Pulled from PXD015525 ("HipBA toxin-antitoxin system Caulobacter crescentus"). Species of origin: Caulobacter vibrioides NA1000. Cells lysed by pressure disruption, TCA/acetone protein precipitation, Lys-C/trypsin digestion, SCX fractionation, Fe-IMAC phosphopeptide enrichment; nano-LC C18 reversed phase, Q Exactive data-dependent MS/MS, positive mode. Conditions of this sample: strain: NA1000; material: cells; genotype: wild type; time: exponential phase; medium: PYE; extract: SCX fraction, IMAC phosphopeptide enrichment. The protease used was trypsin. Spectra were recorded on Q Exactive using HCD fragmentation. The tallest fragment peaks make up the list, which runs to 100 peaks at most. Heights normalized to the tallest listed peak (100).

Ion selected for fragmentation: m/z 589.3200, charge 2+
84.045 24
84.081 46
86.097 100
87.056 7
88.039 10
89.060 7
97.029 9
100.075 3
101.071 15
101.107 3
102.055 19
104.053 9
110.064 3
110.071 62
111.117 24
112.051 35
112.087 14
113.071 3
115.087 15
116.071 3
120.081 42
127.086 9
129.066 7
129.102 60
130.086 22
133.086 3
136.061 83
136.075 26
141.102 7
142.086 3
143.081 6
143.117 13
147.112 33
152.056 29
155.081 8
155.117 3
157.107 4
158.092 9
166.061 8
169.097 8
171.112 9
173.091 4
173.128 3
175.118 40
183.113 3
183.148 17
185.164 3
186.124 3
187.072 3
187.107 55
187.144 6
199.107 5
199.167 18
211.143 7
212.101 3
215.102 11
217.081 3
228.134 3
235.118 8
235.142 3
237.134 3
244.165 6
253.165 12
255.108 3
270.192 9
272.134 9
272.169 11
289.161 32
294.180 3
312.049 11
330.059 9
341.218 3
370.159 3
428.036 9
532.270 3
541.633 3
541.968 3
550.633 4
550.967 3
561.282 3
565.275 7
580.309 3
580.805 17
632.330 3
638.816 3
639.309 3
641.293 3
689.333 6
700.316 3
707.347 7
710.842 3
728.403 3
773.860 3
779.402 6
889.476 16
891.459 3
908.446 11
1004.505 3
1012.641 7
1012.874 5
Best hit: IRETIFENR [0.98]
PTMs: none; Molecular formula: C51H84N16O16; Calculated monoisotopic mass: 1176.6251 Da; Mass error: +0.3 ppm; Taxon: Caulobacter vibrioides; Neutral mass: 1176.625 Da; Stretches of unproven order: I1-R2, T4-I5, F6-E7
Peak assignments: 84.045 is immonium E-H2O, 86.097 is immonium L/I, 87.056 is immonium N, 102.055 is immonium E, 112.087 is immonium R-NH3, 120.081 is immonium F, 157.107 is y1-H2O, 158.092 is y1-NH3, 175.118 is y1, 253.165 is b2-NH3, 270.192 is b2, 272.134 is y2-NH3, 289.161 is y2, 565.275 is y4, 580.309 is precursor-H2O(2+), 580.805 is precursor-NH3(2+), 779.402 is y6, 889.476 is b7, 908.446 is y7